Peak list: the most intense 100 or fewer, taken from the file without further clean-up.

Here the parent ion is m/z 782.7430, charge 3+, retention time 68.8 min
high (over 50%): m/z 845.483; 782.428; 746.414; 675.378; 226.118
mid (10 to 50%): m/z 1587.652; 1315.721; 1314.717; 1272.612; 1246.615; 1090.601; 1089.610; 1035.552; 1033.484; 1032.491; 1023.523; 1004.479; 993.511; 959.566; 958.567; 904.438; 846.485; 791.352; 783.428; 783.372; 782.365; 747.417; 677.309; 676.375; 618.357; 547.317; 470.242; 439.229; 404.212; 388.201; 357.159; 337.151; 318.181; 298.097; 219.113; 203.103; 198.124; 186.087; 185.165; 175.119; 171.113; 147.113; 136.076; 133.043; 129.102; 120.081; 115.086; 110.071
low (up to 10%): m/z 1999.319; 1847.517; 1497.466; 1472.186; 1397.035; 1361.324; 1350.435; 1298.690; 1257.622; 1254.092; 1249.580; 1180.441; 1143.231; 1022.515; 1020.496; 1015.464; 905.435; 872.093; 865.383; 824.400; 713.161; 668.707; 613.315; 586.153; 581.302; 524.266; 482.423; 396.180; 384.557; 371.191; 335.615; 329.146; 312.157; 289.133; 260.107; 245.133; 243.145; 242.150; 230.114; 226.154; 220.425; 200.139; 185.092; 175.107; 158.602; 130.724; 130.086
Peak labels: 175.119 y1; 547.317 y5; 618.357 y6; 675.378 y7; 746.414 y8; 845.483 y9; 958.567 y10; 1089.610 y11; 1314.717 y13; 289.133 b2; 388.201 b3; 677.309 b6; 791.352 b7; 396.180 b7(2+); 904.438 b8; 1032.491 b9; 613.315 b6-64; 1015.464 b9-17; 133.043 a1; 230.114 internal GAT; 357.159 internal PQM; 470.242 internal PQML; 747.417 y8 isotope; 846.485 y9 isotope; 905.435 b8 isotope; 959.566 y10 isotope
Ranking: {"C[Carbamidomethyl]KVAM[Oxidation]ANIQPQMLVAGATSIAR": "confident, 99%"}
Mods: carbamidomethylation on C1 and oxidation on M5 | Elemental formula: C98H172N30O30S3 | Mass error: +2.3 ppm | Cleavages seen: 14 of 21 | Species: Homo sapiens

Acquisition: Source species: Homo sapiens. Sample conditions: clinical group: histologically normal; time: adult; material: rectum; extract: basic reversed-phase peptide fractionation; method: basic reversed-phase fractionation, LTQ Orbitrap Elite; fraction: 02. Digested with trypsin. Note that fragmentation was by HCD.